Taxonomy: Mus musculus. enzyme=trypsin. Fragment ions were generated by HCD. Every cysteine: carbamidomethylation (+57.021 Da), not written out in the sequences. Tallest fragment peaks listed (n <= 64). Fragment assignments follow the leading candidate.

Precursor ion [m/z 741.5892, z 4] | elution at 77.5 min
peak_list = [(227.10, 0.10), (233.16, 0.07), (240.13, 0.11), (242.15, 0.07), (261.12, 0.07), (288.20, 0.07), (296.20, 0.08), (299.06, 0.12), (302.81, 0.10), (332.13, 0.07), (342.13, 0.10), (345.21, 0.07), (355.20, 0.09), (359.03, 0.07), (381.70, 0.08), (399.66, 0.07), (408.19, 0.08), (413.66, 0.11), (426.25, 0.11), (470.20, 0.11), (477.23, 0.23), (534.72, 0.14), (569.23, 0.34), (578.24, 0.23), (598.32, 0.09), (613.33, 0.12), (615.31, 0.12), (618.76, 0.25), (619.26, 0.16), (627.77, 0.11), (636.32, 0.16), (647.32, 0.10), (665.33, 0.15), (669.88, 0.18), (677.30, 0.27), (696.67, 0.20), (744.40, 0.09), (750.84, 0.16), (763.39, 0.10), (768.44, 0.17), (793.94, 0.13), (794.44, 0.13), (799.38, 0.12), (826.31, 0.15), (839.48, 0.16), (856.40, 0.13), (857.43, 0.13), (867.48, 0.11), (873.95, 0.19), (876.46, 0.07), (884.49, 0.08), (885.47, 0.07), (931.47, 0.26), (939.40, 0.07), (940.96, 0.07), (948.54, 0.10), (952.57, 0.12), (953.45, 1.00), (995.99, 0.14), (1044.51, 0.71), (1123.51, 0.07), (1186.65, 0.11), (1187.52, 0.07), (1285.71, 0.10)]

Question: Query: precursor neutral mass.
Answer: 2962.328 Da, from (m/z − 1.00728) × 4.

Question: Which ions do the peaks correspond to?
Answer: 288.20 = y2, 636.32 = y5, 799.38 = y6, 856.40 = y7, 953.45 = y8, 477.23 = y8^2, 1187.52 = y10, 332.13 = b6^2, 826.31 = b7, 413.66 = b7^2, 939.40 = b8, 470.20 = b8^2, 534.72 = b9^2, 578.24 = b10^2, 627.77 = b11^2, 677.30 = b12^2, 750.84 = b13^2, 1123.51 = y10-64, 569.23 = b10-18^2, 618.76 = b11-18^2

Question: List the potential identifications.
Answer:
#1 HSHEGDYLESVVFIYSM(ox)PGYTCSIR: firm, 99%

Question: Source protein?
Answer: Twinfilin-1 (Twf1, Q91YR1), residues 243 to 267.

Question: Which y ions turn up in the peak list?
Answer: y2, y5, y6, y7, y8 and y10.

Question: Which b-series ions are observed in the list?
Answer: b6, b7, b8, b9, b10, b11, b12 and b13.